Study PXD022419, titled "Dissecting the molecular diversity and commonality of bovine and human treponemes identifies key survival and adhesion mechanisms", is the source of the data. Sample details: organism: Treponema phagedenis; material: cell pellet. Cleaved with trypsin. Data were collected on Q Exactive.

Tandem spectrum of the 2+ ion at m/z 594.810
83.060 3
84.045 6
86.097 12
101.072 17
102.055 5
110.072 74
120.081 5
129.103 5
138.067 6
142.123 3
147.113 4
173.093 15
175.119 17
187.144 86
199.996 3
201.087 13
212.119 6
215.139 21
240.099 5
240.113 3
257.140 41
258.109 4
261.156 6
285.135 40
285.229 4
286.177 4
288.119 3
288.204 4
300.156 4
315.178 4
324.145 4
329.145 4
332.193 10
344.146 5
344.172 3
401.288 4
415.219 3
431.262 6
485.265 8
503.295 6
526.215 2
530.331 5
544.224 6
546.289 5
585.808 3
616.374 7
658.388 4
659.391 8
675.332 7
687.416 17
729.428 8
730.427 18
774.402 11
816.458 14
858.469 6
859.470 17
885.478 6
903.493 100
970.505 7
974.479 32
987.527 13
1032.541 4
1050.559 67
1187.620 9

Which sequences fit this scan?
#1 TIAEVEDVANK, 99%

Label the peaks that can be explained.
Imm-E-H2O	84.05
Imm-L/I	86.10
Imm-E	102.06
y1-H2O	129.10
y1	147.11
a2	187.14
b2	215.14
y2	261.16
b3	286.18
int(AEV)	300.16
y3	332.19
int(VED)	344.15
b4	415.22
y4	431.26
y5	546.29
precursor-H2O^2	585.81
y6	675.33
y7	774.40
y9	974.48
Probable second peptide in the scan: AEQEAQELLR (2+, m/z 593.81): y1 175.12, b2 201.09, y2 288.20, b3 329.15, y3 401.29, y4 530.33, y5 658.39, y6 729.43, y7 858.47